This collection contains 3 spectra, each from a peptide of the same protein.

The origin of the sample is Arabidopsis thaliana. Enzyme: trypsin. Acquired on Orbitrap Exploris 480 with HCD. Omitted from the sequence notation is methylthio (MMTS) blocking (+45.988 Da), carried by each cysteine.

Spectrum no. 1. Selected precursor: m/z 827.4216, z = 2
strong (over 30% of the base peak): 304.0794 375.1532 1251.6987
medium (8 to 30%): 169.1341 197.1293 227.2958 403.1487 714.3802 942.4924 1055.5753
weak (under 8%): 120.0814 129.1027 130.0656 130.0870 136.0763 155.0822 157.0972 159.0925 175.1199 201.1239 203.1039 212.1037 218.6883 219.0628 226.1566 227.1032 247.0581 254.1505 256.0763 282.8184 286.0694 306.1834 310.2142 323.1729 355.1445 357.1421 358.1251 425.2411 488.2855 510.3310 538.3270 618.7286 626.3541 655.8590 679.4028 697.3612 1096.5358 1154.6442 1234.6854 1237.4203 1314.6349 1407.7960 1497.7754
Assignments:
mz,ion
175.1199,y1+ +R
488.2855,y4+ +AIE
714.3802,y6+ +PE
942.4924,y8+ +DL
1055.5753,y9+ +I
1154.6442,y10+ +V
1251.6987,y11+ +P
626.3541,y11++
1407.7960,y13+ +GV
247.0581,b2+ +CP
304.0794,b3+ +G
403.1487,b4+ +V
697.3612,y6-NH3+
286.0694,b3-H2O+
219.0628,a2+
375.1532,a4+
129.1027,int GV-CO
155.0822,int PG
157.0972,int GV
169.1341,int VP-CO
197.1293,int VP
227.1032,int PE
254.1505,int PGV
310.2142,int PVI
425.2411,int PVID
538.3270,int PVIDL
Peptide candidates:
1) CPGVPVIDLPEAIER: confident

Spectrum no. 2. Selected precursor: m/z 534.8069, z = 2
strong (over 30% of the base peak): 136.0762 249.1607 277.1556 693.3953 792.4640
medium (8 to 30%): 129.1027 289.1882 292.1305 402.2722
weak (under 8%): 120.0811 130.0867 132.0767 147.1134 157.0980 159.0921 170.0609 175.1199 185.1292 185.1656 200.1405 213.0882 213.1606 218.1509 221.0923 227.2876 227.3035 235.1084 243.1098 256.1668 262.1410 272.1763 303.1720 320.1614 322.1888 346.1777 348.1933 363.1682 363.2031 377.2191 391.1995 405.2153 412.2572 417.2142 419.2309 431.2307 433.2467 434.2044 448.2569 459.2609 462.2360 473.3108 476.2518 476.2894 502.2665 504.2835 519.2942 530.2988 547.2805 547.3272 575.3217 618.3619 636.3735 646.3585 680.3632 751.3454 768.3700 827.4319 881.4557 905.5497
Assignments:
mz,ion
147.1134,y1+ +K
218.1509,y2+ +A
289.1882,y3+ +A
402.2722,y4+ +L
473.3108,y5+ +A
636.3735,y6+ +Y
693.3953,y7+ +G
792.4640,y8+ +V
905.5497,y9+ +L
277.1556,b2+ +YL
433.2467,b4+ +VG
129.1027,y1-H2O+
130.0867,y1-NH3+
200.1405,y2-H2O+
249.1607,a2+
157.0980,int VG
185.1292,int AL
185.1656,int LV-CO
213.1606,int LV
221.0923,int GY
235.1084,int YA
256.1668,int ALA
292.1305,int GYA
320.1614,int VGY
348.1933,int YAL
391.1995,int VGYA
405.2153,int GYAL
419.2309,int YALA
136.0762,imm Y
Peptide candidates:
1) YLVGYALAAK: confident

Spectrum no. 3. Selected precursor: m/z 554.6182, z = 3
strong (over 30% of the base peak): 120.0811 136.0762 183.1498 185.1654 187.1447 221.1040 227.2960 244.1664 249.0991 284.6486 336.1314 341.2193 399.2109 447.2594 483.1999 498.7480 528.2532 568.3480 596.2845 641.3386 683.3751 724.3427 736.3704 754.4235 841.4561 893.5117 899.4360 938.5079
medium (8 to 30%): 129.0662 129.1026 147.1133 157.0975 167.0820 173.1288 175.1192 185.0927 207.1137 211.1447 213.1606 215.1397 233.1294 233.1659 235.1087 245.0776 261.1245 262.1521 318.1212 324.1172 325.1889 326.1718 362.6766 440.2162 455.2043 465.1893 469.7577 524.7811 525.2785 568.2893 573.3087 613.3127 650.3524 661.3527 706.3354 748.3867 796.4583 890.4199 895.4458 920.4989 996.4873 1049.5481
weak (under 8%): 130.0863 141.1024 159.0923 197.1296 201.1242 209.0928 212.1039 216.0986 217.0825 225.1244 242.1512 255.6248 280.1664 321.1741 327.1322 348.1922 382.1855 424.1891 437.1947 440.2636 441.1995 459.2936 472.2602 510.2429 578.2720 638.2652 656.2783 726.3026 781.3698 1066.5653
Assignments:
mz,ion
175.1192,y1+ +R
262.1521,y2+ +S
399.2109,y3+ +H
528.2532,y4+ +E
641.3386,y5+ +I
321.1741,y5++
754.4235,y6+ +L
841.4561,y7+ +S
938.5079,y8+ +P
469.7577,y8++
1066.5653,y9+ +Q
249.0991,b2+ +(-17.03)-QH
336.1314,b3+ +S
483.1999,b4+ +F
596.2845,b5+ +I
724.3427,b6+ +Q
362.6766,b6++
382.1855,y3-NH3+
510.2429,y4-H2O+
255.6248,y4-H2O++
920.4989,y8-H2O+
1049.5481,y9-NH3+
524.7811,y9-H2O++
525.2785,y9-NH3++
318.1212,b3-H2O+
465.1893,b4-H2O+
578.2720,b5-H2O+
706.3354,b6-H2O+
890.4199,b8-H2O+
221.1040,a2+
455.2043,a4+
568.2893,a5+
348.1922,int SFI
120.0811,imm F
Peptide candidates:
1) (-17.03)-QHSFIQPSLIEHSR: confident

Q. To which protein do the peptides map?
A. Inositol-tetrakisphosphate 1-kinase 1 (ITPK1, Q9SBA5).

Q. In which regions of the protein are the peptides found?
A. YLVGYALAAK (9-18), QHSFIQPSLIEHSR (20-33), CPGVPVIDLPEAIER (77-91).

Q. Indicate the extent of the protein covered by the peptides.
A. Covered residues: 39/319 (12%).